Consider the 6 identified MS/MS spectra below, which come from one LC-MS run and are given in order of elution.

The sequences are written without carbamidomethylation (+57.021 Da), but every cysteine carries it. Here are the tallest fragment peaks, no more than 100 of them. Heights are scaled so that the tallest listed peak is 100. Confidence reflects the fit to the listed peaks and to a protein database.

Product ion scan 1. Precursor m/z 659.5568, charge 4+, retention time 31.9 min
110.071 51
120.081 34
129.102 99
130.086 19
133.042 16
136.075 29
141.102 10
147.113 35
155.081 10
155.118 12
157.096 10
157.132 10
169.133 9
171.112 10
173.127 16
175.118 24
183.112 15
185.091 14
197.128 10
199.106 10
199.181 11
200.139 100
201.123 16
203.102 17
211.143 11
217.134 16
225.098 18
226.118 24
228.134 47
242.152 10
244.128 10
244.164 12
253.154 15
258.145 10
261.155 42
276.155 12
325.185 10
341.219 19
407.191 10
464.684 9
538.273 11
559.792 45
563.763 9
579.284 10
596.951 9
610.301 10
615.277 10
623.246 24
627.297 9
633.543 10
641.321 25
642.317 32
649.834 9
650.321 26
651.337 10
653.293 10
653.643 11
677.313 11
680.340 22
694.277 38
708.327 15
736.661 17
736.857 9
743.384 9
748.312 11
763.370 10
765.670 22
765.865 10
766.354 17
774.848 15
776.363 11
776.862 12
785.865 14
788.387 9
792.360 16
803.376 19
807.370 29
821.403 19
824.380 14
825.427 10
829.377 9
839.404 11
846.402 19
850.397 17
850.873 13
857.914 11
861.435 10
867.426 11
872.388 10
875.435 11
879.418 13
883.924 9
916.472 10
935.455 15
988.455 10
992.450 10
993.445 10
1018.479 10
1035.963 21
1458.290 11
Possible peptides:
- NLLSHSYCLHQDTMKLACSDNK | almost certain
Fragment annotation:
200.139,a2
129.102,y1-H2O
110.071,immonium H
228.134,b2
261.155,y2
694.277,y6
147.113,y1
807.370,y7
136.075,immonium Y
623.246,y5
765.670,y19^3+
1035.963,y17^2+
341.219,b3
803.376,y20^3+
130.086,y1-NH3
736.661,y18^3+
133.042,immonium C(cam)
792.360,b20^3+
935.455,y8
850.873,b14^2+
776.862,b13-H2O^2+ iso1
677.313,b11^2+
776.363,b13-H2O^2+
244.128,y2-NH3
992.450,y16^2+

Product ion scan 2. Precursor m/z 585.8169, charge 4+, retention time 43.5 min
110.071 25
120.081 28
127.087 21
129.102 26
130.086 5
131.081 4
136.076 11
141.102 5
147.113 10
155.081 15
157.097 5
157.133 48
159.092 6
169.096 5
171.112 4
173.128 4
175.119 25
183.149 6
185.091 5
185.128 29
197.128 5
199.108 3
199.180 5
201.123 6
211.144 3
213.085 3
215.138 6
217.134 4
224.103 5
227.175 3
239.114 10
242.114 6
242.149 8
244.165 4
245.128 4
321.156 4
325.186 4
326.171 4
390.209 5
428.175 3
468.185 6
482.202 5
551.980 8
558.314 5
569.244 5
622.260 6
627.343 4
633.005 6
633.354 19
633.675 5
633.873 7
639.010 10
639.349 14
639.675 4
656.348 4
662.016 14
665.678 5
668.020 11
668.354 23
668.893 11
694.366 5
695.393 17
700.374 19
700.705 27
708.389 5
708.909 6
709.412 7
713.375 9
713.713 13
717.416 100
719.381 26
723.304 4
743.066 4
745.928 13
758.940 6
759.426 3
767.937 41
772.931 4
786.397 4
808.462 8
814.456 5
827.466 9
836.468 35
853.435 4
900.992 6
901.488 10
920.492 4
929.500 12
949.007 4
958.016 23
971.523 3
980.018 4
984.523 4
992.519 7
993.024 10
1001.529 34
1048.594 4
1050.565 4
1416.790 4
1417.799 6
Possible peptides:
- LAGPSGGEHTPASLTRLPFLYR | almost certain
Fragment annotation:
717.416,y12^2+
157.133,a2
767.937,y13^2+
836.468,y14^2+
1001.529,y18^2+
185.128,b2
120.081,immonium F
700.705,y19^3+ iso1
719.381,y20^3+
175.119,y1
110.071,immonium H
668.354,b20^3+
958.016,y17^2+
127.087,internal GP-CO
700.374,y19^3+
695.393,y5
155.081,internal GP
639.349,y17^3+ iso1
929.500,y16^2+
136.076,immonium Y
668.020,y18^3+
668.893,y11^2+
639.010,y17^3+
993.024,b20-H2O^2+
901.488,y15^2+ iso1
239.114,internal HT
827.466,y14-H2O^2+
242.149,b3
808.462,y6
709.412,y12-NH3^2+ iso1
992.519,y18-H2O^2+
242.114,internal GPS
900.992,y15^2+
183.149,internal LP-CO
1417.799,y12-NH3 iso1
758.940,y13-H2O^2+
201.123,internal SL
708.909,y12-NH3^2+
215.138,internal LT
169.096,internal PA
224.103,internal GPS-H2O
141.102,internal PA-CO
157.097,internal PS-CO
197.128,internal LT-H2O
185.091,internal PS
171.112,internal TP-CO
173.128,internal SL-CO
1416.790,y12-NH3
743.066,y21^3+
949.007,y17-H2O^2+
1048.594,y8-NH3
920.492,y16-H2O^2+
245.128,internal PF
321.156,y2-NH3
217.134,internal PF-CO
199.108,internal TP
428.175,internal PSGGE
211.144,internal LP
759.426,y13-NH3^2+

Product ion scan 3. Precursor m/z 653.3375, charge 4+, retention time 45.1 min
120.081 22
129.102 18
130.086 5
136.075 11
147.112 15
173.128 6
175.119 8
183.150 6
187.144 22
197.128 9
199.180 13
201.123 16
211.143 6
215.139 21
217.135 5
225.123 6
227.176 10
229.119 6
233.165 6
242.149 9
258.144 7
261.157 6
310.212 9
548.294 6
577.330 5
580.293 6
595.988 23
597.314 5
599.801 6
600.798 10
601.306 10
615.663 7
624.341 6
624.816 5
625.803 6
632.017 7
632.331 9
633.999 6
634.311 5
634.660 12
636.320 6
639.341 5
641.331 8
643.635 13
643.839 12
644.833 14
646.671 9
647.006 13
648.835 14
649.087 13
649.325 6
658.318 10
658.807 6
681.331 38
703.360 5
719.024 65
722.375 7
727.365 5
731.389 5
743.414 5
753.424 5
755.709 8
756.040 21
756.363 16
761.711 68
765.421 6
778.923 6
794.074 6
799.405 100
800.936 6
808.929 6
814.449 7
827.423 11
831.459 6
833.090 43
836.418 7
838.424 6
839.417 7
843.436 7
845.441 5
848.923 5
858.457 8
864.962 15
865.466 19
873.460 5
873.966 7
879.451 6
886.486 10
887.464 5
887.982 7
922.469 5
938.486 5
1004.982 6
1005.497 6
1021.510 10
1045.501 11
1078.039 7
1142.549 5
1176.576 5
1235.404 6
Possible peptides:
- LTLQILSARPSDDGQYRCLFEK | highly likely
Fragment annotation:
799.405,y20^3+
761.711,y19^3+
719.024,y18^3+
833.090,y21^3+
681.331,y17^3+
120.081,immonium F
187.144,a2
215.139,b2
129.102,y1-H2O
201.123,internal LS
147.112,y1
648.835,precursor-H2O^4+
199.180,internal IL-CO
649.087,precursor-NH3^4+
643.635,y16^3+
136.075,immonium Y
600.798,y9^2+
658.318,y10^2+
227.176,internal IL
197.128,b2-H2O
310.212,b3-H2O
242.149,internal LQ
1078.039,y18^2+
258.144,y2-H2O
173.128,internal LS-CO
130.086,y1-NH3

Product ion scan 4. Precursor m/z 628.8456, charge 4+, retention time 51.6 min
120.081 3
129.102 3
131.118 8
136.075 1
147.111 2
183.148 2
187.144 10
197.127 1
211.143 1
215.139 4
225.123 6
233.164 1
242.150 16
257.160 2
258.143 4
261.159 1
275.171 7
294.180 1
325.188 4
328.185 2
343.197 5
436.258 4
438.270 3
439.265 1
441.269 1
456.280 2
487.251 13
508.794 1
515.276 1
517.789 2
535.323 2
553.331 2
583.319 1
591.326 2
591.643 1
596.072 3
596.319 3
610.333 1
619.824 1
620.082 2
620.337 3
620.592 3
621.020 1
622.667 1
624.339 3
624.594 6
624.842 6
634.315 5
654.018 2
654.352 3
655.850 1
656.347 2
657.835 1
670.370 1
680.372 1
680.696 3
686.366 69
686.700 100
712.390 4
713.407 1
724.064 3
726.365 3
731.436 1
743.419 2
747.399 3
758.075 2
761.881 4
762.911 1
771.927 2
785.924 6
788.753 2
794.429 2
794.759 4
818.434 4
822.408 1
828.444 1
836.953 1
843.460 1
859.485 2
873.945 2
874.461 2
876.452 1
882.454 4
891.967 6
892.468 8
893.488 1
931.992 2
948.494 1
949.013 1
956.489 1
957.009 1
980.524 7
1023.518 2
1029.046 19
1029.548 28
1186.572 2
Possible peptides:
- LQTLPPVQLAHKYFELFPDQK | almost certain
Fragment annotation:
686.700,y17^3+ iso1
686.366,y17^3+
1029.548,y17^2+ iso1
1029.046,y17^2+
242.150,b2
487.251,y4
187.144,internal TL-CO
980.524,y16^2+
275.171,y2
225.123,b2-NH3
624.594,precursor-NH3^4+
624.842,precursor-NH3^4+ iso1
634.315,y5
343.197,b3
818.434,y13^2+
215.139,internal TL
325.188,b3-H2O
258.143,y2-NH3
761.881,y12^2+
882.454,y14^2+
624.339,precursor-H2O^4+
120.081,immonium F
724.064,y18^3+
726.365,y11^2+
438.270,b4-H2O
654.352,y16^3+ iso1
129.102,y1-H2O
747.399,y6
591.326,b11-NH3^2+
1023.518,y8
535.323,b5-H2O
873.945,y14-NH3^2+
257.160,y2-H2O
553.331,b5
183.148,internal LP-CO
147.111,y1
456.280,b4
1186.572,y9
654.018,y16^3+
931.992,y15^2+
876.452,y7
211.143,internal LP
294.180,internal PPV
657.835,y10^2+
731.436,b7-H2O
197.127,internal PV
136.075,immonium Y
233.164,internal LF-CO
261.159,internal LF

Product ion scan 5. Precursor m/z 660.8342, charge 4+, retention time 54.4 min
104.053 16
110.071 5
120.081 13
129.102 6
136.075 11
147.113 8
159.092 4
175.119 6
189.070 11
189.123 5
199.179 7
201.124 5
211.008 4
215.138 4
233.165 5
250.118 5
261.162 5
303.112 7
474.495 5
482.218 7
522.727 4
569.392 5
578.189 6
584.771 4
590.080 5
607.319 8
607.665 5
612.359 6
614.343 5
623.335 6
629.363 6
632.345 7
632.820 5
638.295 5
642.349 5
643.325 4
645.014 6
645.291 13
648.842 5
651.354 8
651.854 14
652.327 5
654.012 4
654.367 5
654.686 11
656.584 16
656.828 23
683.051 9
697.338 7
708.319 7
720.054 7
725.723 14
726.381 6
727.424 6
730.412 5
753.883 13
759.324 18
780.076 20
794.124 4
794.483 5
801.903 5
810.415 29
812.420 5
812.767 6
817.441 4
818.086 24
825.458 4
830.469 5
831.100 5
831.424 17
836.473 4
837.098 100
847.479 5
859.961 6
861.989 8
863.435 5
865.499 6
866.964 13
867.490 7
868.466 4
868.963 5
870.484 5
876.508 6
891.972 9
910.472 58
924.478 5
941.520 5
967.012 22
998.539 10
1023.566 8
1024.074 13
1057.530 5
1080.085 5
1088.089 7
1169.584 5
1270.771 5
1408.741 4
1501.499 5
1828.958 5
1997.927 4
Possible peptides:
- MGNYELISLLLRHGANVNYFCR | almost certain
Fragment annotation:
837.098,y21^3+
910.472,y15^2+
810.415,y13^2+
818.086,y20^3+
967.012,y16^2+
780.076,y19^3+
759.324,y5
656.584,precursor-NH3^4+
104.053,immonium M
725.723,y18^3+
753.883,y12^2+
1024.074,y17^2+ iso1
120.081,immonium F
645.291,y4
866.964,y14^2+
189.070,b2
136.075,immonium Y
998.539,b18^2+
891.972,b16^2+
607.319,y15^3+
1023.566,y17^2+
697.338,y11^2+
1088.089,y18^2+
482.218,y3
303.112,b3
645.014,y16^3+
578.189,b5-NH3
175.119,y1
201.124,internal IS
801.903,y13-NH3^2+
110.071,immonium H
941.520,b17^2+

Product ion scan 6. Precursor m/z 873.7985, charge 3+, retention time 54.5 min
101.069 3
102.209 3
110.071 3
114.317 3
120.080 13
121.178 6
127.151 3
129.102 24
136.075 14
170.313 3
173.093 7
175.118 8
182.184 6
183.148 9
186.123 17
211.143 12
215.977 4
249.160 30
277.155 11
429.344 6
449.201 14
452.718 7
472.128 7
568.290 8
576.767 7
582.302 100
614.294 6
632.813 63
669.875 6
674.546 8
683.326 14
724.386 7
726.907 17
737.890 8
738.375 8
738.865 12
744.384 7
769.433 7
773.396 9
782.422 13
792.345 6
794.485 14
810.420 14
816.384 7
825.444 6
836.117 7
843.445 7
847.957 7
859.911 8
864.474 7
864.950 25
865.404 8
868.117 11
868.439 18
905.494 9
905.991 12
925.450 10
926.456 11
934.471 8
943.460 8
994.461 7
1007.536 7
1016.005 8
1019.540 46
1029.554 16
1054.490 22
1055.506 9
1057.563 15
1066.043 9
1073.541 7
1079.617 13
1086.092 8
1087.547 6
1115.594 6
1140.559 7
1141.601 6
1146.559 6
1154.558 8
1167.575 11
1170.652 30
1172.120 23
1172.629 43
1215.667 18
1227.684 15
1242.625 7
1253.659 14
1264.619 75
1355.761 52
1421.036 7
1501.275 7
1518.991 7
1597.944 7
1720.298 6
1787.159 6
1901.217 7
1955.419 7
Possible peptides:
- LYGDIPRELIGKPLEDLDPFYR | almost certain
Fragment annotation:
582.302,y4
1264.619,y10
632.813,y10^2+
1355.761,b12
1019.540,b18^2+
1172.629,y20^2+ iso1
1170.652,b10
249.160,a2
1172.120,y20^2+
1054.490,y8
186.123,internal GK
726.907,b13^2+
1029.554,y17^2+
1057.563,b9
1227.684,b11
810.420,y6
1253.659,y21^2+
449.201,b4
683.326,internal PLEDLD
136.075,immonium Y
120.080,immonium F
211.143,internal IP
905.991,b16^2+ iso1
277.155,b2
1167.575,y9
926.456,b8-H2O
868.117,precursor-NH3^3+
925.450,y7
773.396,y13-NH3^2+
183.148,internal IP-CO
905.494,b16^2+
175.118,y1
1086.092,y18^2+
1141.601,b20^2+
669.875,b12-NH3^2+

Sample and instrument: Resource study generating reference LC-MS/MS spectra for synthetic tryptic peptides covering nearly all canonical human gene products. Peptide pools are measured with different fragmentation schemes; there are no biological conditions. Conditions of this sample: run type: standard. Fragmentation was carried out by HCD. Material: synthetic peptides.